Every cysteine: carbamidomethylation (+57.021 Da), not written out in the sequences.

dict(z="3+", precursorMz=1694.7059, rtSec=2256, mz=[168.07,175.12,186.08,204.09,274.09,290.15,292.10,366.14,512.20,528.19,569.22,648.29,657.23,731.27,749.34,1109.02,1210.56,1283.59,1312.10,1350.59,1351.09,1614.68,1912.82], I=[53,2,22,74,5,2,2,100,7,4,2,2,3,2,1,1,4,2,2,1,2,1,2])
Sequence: unassigned
Measured neutral mass: 5081.096 Da

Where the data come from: Proteolysis: trypsin. Fragmentation | HCD.